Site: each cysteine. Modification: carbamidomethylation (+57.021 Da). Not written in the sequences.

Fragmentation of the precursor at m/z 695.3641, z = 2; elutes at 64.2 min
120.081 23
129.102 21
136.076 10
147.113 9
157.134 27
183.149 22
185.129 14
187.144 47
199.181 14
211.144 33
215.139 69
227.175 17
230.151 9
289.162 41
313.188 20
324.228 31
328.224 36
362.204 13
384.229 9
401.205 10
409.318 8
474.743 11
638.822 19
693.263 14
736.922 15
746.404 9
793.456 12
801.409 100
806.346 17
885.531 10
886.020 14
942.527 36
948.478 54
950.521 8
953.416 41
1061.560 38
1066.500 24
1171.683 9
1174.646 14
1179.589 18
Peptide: LPLIFICEN(+0.98)NR
Assignment confidence: 98%
Modified residues: deamidation on N9 | Chemical formula: C62H100N16O18S | Theoretical neutral mass: 1388.7122 Da | Intensity explained: 30% | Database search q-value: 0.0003 | Observed mass: 1388.714 Da | Order not shown by the fragments: C7-N9, N10-R11
What each peak is:
120.081 23 imm(F)
129.102 21 ?
136.076 10 ?
147.113 9 ?
157.134 27 ?
183.149 22 a2
185.129 14 ?
187.144 47 ?
199.181 14 ?
211.144 33 b2
215.139 69 ?
227.175 17 ?
230.151 9 ?
289.162 41 y2
313.188 20 ?
324.228 31 b3
328.224 36 ?
362.204 13 ?
384.229 9 ?
401.205 10 ?
409.318 8 ?
474.743 11 ?
638.822 19 y10^2
693.263 14 y5
736.922 15 ?
746.404 9 ?
793.456 12 ?
801.409 100 ?
806.346 17 y6
885.531 10 ?
886.020 14 ?
942.527 36 ?
948.478 54 ?
950.521 8 ?
953.416 41 y7
1061.560 38 ?
1066.500 24 y8
1171.683 9 ?
1174.646 14 ?
1179.589 18 y9

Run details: This sample is of Scophthalmus maximus origin. Sample details: material: liver lipid droplets; time: 48 hours post-injection; treatment: PBS injection (control). Proteins were digested with trypsin. The fragmentation method was HCD, and the measurements were made on Q Exactive HF.